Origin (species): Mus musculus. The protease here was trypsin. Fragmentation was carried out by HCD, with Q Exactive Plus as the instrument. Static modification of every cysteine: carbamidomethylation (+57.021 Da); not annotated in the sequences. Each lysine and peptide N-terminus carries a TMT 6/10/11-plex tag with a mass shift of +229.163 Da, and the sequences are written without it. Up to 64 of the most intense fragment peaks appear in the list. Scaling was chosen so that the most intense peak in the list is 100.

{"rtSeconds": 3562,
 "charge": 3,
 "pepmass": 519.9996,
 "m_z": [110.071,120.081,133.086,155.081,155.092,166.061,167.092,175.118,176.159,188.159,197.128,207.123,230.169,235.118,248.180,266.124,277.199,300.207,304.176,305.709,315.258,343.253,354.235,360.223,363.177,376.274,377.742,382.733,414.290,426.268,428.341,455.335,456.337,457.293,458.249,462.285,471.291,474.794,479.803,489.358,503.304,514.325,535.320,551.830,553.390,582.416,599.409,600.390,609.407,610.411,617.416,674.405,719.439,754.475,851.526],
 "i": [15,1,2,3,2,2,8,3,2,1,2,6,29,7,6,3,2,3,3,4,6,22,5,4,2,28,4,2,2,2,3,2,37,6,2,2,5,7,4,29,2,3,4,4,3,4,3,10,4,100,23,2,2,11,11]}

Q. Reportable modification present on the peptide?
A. No.

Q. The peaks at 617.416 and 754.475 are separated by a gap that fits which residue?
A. Gap of 137.059 observed, consistent with residue mass 137.059 for histidine (H).

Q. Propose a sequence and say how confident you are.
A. LLPGPPHQLK (prob. 0.99)

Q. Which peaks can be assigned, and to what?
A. 110.07 imm(H), 155.08 internal PG, 207.12 internal PH-28, 230.17 tag ion, 235.12 internal PH, 266.12 internal HQ, 315.26 a1, 343.25 b1, 363.18 internal PHQ, 376.27 y1, 377.74 y4^2, 426.27 y5^2, 428.34 a2, 456.34 b2, 462.29 b7-18^2, 471.29 b7^2, 474.79 y6^2, 489.36 y2, 503.30 y7^2, 514.33 prec-17^3, 535.32 b8^2, 551.83 y8^2, 553.39 b3, 582.42 a4, 599.41 y3-18, 600.39 y3-17, 610.41 b4, 617.42 y3, 754.48 y4, 851.53 y5

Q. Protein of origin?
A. Structural maintenance of chromosomes flexible hinge domain-containing protein 1 (Smchd1, Q6P5D8), residues 922 to 931.

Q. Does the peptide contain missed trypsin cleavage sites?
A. No missed cleavages.